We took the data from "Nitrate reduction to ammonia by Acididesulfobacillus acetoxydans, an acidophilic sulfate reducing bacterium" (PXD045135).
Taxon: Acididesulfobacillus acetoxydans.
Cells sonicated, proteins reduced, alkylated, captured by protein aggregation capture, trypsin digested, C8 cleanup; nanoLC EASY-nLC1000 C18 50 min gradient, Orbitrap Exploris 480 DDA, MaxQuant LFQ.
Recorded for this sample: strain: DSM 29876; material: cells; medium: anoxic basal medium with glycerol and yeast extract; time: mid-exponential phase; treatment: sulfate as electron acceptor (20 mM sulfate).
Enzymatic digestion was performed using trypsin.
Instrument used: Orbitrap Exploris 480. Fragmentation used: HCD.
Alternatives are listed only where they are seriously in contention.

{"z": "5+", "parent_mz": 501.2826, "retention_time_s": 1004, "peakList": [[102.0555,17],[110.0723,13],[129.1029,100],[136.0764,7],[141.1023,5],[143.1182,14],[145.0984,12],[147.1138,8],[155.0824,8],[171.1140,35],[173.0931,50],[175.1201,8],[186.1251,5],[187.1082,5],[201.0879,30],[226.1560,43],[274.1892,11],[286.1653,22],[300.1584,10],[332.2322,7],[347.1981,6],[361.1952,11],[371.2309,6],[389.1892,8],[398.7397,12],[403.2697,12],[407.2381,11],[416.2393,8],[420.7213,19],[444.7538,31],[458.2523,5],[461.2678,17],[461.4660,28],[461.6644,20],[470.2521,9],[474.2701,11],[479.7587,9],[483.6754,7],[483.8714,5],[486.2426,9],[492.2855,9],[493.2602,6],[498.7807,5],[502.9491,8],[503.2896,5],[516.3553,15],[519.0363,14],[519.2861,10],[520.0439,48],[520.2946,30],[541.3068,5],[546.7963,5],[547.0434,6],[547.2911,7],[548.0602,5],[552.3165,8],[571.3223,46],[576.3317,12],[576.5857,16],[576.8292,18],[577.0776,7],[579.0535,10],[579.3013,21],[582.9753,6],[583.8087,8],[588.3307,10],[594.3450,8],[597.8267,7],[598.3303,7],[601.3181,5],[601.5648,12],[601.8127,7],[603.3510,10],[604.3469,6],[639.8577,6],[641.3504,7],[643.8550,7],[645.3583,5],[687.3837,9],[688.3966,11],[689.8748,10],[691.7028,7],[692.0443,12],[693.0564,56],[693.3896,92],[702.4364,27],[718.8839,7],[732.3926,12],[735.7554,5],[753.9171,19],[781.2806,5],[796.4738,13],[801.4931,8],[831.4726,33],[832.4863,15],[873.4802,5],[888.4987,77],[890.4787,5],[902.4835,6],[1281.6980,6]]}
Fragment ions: 175.1201 [y1 +R] | 274.1892 [y2 +V] | 474.2701 [y4 +AE] | 571.3223 [y5 +P] | 286.1653 [y5^2+] | 796.4738 [y7 +PK] | 398.7397 [y7^2+] | 498.7807 [y9^2+ +AE] | 693.0564 [y19^3+] | 735.7554 [y20^3+ +K] | 461.2678 [y21^5+ +P] | 201.0879 [b2 +AE] | 689.8748 [b13^2+] | 753.9171 [b14^2+ +K] | 502.9491 [b14^3+] | 902.4835 [b17^2+ +AEP] | 173.0931 [a2] | 300.1584 [int(AEV)] | 102.0555 [imm. E] | 461.4660 [y21^5+ M+1] | 461.6644 [y21^5+ M+2] | 693.3896 [y19^3+ M+1]
Match: AEPKPAEVRESIAKAEPKPAEVR - 99%
Chemical formula: C109H184N32O35
Bonds covered: 11 of 22
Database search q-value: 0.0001
Taxon: Acididesulfobacillus acetoxydans
Neutral mass: 2501.377 Da
Order not shown by the fragments: A1-E2, P5-A13, A15-E16, A20-E21